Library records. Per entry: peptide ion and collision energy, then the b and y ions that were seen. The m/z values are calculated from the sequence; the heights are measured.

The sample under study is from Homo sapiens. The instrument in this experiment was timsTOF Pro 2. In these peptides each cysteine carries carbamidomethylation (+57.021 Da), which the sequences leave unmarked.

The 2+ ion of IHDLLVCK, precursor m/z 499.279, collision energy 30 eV
307.143 75 y2;
366.177 58 b3;
406.212 38 y3;
479.261 65 b4;
519.296 100 y4;
592.345 89 b5;
632.380 53 y5;
691.414 69 b6;
747.407 37 y6;
884.466 36 y7

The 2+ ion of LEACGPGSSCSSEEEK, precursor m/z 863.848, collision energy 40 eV
243.134 70 b2;
405.198 74 y3;
531.223 48 b5;
534.241 41 y4;
621.273 70 y5;
628.276 46 b6;
772.329 42 b8;
868.335 30 y7;
955.367 47 y8;
1042.399 62 y9;
1099.421 44 y10;
1196.474 42 y11;
1253.495 100 y12;
1413.526 60 y13

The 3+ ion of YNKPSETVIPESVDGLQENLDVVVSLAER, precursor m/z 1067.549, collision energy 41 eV
575.315 68 y5;
674.383 11 y6;
736.391 45 y13^2;
773.452 72 y7;
780.383 36 b14^2;
865.436 49 b16^2;
919.452 42 b8;
929.465 100 b17^2;
987.547 56 y9;
993.986 60 b18^2;
1032.536 37 b9;
1085.055 50 y20^2;
1107.550 54 b20^2;
1141.597 64 y21^2;
1214.598 61 b22^2;
1258.631 56 b11

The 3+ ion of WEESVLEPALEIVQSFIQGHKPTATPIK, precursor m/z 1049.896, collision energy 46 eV
445.172 77 b3;
458.297 55 y4;
525.309 6 y10^2;
532.204 52 b4;
727.435 46 y7;
744.356 49 b6;
873.399 34 b7;
1138.144 100 y21^2;
1202.665 65 y22^2;
1259.207 86 y23^2;
1308.742 23 y24^2;
1524.853 45 y14

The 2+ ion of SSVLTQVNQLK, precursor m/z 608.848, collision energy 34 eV
274.140 25 b3;
387.224 37 b4;
388.255 77 y3;
488.271 42 b5;
502.298 47 y4;
601.367 25 y5;
616.330 44 b6;
715.398 34 b7;
729.425 76 y6;
830.473 100 y7;
943.557 19 y8;
1042.625 13 y9

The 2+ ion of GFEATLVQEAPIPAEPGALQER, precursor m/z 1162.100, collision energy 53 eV
405.177 46 b4;
506.225 36 b5;
619.309 34 b6;
718.377 39 b7;
770.416 100 y7;
846.436 17 b8;
899.458 58 y8;
970.495 46 y9;
975.478 38 b9;
1046.515 77 b10;
1067.548 23 y10;
1143.568 72 b11;
1256.652 45 b12;
1277.685 42 y12;
1348.722 43 y13;
1605.823 32 y15;
1704.891 7 y16

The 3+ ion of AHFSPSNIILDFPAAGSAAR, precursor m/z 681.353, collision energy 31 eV
350.690 46 y8^2;
427.711 32 b8^2;
443.204 44 b4;
461.247 67 y5;
484.253 42 b9^2;
532.284 30 y6;
603.321 34 y7;
627.289 36 b6;
671.843 34 b12^2;
700.374 93 y8;
741.331 52 b7;
800.428 27 y16^2;
847.442 39 y9;
854.416 100 b8;
962.469 40 y10;
967.500 60 b9;
1075.553 51 y11;
1080.584 49 b10;
1195.611 57 b11